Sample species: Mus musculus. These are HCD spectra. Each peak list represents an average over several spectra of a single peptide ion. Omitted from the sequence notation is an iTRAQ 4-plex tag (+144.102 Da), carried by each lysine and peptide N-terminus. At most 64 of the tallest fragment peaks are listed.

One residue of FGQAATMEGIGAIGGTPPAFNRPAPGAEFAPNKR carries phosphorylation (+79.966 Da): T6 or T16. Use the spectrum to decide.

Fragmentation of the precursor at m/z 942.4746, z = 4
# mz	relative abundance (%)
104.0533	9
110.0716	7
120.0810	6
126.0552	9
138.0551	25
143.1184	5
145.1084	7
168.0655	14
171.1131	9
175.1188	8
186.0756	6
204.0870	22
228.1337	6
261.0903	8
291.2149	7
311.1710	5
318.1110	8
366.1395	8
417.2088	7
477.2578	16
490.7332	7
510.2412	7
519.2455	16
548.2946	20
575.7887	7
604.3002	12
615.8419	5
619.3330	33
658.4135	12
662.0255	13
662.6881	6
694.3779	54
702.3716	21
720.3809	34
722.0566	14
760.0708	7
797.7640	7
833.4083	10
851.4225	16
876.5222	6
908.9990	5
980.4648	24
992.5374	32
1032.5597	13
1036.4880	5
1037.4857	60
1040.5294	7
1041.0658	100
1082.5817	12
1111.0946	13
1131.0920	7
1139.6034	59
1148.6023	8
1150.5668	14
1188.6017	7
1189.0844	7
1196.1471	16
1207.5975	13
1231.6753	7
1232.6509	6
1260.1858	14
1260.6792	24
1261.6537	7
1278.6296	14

T16 is the modified position, so the peptide reads FGQAATMEGIGAIGGT(ph)PPAFNRPAPGAEFAPNKR. The site that agrees with b6 at 720.3809, b8 at 980.4648 and b9 at 1037.4857 is T16 and not T6.

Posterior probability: 0.99
Assignments:
ion	m/z
M immonium	104.05
F immonium	120.08
GI-28 internal	143.12
whole tag	145.11
GI internal	171.11
y1	175.12
GIG internal	228.13
ME internal	261.09
MEG internal	318.11
b3	477.26
b4	548.29
y10^2	615.84
b5	619.33
y4	658.41
y17^3	662.03
y18^3	694.38
b6-18	702.37
b6	720.38
b7-18	833.41
b7	851.42
y6	876.52
b8	980.46
y17^2	992.54
y18-17^2	1032.56
b9	1037.49
y18^2	1041.07
y19-98^2	1082.58
y20-98^2	1111.09
y21-98^2	1139.60
b10	1150.57
y21^2	1188.60
y21^2 isotope	1189.08
y22-98^2	1196.15
b11	1207.60
y23-98^2	1231.68
y24-98^2	1260.19
y24-98^2 isotope	1260.68
b12	1278.63